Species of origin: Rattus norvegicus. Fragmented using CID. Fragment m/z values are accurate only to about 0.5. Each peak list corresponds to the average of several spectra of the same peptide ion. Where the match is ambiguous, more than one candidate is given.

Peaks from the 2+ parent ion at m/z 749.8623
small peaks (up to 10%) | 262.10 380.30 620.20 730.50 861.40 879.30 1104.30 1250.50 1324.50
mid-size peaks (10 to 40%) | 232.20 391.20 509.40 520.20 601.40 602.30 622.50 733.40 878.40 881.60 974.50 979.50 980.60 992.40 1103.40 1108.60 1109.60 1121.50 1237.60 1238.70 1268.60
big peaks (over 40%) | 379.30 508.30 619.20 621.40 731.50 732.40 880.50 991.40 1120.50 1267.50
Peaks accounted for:
y2 +DK 262.10
y3 +E 391.20
y4 +E 520.20
y5 +V 619.20
y10 1103.40
b8 880.50
b9 +V 979.50
b10 +E 1108.60
b11 +E 1237.60
y5-H2O 601.40
a12 1324.50
y5 iso1 620.20
b8 iso1 881.60
b9 iso1 980.60
y10 iso1 1104.30
b10 iso1 1109.60
b11 iso1 1238.70
Best hit: E(-18.01)FHSIGVQVEEDK
Reliability: firm, 99%
Mods: cyclisation to pyroglutamate on E1
Elemental formula: C66H99N17O23
Calculated monoisotopic mass: 1497.7100 Da
Backbone bonds with an ion: 5 of 12
From protein: Disks large-associated protein 3 (Dlgap3, P97838)
Stretches of unproven order: E1-H3, S4-Q8, D12-K13